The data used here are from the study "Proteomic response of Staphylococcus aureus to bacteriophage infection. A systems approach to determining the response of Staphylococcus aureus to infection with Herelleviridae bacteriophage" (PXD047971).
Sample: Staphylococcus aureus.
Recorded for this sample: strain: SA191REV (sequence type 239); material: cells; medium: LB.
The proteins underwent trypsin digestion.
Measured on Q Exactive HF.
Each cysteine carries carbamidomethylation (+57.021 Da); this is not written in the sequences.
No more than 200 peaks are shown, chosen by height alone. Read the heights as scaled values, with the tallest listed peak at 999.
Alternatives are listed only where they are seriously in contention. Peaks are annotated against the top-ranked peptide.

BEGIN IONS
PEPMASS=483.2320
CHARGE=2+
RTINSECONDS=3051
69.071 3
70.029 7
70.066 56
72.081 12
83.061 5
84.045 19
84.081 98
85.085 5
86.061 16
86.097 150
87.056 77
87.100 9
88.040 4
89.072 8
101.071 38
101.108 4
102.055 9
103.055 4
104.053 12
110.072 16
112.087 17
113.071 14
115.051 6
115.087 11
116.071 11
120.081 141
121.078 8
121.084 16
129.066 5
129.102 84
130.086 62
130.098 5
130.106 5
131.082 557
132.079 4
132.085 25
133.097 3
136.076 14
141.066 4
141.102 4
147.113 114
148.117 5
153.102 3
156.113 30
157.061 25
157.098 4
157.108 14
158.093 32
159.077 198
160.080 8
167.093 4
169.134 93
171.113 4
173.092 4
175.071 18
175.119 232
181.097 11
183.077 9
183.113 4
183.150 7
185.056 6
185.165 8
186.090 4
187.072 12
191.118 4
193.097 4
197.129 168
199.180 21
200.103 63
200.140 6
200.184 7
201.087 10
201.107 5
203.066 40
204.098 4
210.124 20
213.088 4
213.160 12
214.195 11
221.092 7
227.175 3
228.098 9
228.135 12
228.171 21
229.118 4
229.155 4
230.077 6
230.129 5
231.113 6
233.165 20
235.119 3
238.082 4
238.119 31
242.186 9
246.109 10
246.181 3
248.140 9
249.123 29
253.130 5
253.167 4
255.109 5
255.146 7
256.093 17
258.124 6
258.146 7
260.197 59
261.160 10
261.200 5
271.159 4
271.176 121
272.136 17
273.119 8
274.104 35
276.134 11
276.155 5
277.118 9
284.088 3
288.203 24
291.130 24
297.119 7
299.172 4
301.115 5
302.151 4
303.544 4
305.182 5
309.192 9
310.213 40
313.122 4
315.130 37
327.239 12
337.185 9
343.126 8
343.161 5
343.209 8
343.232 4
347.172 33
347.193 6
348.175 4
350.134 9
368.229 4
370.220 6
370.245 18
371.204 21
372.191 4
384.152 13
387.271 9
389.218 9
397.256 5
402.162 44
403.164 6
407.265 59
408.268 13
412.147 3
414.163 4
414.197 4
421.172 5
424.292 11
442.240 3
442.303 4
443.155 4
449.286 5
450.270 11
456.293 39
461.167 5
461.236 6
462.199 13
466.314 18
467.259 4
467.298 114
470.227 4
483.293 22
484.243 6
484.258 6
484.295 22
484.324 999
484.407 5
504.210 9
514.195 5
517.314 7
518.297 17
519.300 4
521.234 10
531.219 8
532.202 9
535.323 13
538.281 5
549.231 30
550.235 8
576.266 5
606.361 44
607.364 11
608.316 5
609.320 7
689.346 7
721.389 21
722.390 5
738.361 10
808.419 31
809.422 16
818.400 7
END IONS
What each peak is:
147.113	y1+ +K
276.155	y2+ +E
347.193	y3+ +A
461.236	y4+ +N
576.266	y5+ +D
689.346	y6+ +L
818.400	y7+ +E
277.118	b2+ +FE
129.102	y1-H2O+
130.086	y1-NH3+
258.146	y2-H2O+
372.191	b3-H2O+
249.123	a2+
84.045	imm(E-H2O)
84.081	imm(K-NH3)
86.097	imm(L/I)
87.056	imm(N)
88.040	imm(D)
101.108	imm(K)
102.055	imm(E)
120.081	imm(F)
85.085	imm(K-NH3) isotope
87.100	imm(L/I) isotope
121.084	imm(F) isotope
130.106	y1-H2O+ isotope
148.117	y1+ isotope
Possible identities:
1) FELDNAEK [90%]
Formula: C42H64N10O16; Calculated mass: 964.4502 Da; Precursor mass error: -0.8 ppm; Share of listed intensity explained: 16%; Measured neutral mass: 964.449 Da; Residues whose order the peaks leave open: none